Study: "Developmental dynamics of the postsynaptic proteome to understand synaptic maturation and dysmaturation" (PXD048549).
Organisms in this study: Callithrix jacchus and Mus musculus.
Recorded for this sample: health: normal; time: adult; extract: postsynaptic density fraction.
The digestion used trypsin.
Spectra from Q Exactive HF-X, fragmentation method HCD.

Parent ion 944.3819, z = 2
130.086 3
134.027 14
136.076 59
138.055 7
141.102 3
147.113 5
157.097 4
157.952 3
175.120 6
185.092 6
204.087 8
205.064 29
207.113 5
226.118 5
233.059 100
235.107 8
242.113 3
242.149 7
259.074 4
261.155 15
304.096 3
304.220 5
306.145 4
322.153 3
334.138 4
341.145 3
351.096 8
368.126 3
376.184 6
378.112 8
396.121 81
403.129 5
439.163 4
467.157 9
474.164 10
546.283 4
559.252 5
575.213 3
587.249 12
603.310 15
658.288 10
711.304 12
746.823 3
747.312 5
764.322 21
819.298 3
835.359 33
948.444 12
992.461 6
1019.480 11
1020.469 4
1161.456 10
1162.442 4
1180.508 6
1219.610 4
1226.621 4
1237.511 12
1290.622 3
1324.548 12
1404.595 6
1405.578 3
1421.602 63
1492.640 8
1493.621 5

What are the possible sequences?
C(+58.01)AYAPSGC(+58.01)AIAC(+58.01)GGLDNK
Certainty: confident, 99%

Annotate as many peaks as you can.
147.113 → y1
261.155 → y2
376.184 → y3
546.283 → y5
603.310 → y6
764.322 → y7
835.359 → y8
948.444 → y9
1019.480 → y10
1237.511 → y12
1324.548 → y13
1421.602 → y14
711.304 → y14^2+
1492.640 → y15
746.823 → y15^2+
233.059 → b2
396.121 → b3
467.157 → b4
130.086 → y1-NH3
378.112 → b3-H2O
134.027 → a1
205.064 → a2
368.126 → a3
439.163 → a4
157.097 → internal PS-CO
185.092 → internal PS
207.113 → internal AY-CO
235.107 → internal AY
242.113 → internal PSG
306.145 → internal AYA
403.129 → internal PSGC(+58.01)
474.164 → internal PSGC(+58.01)A
587.249 → internal PSGC(+58.01)AI
136.076 → imm Y

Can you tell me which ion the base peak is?
The ion b2 accounts for m/z 233.059: the first 2 residues (CA), charge 1+.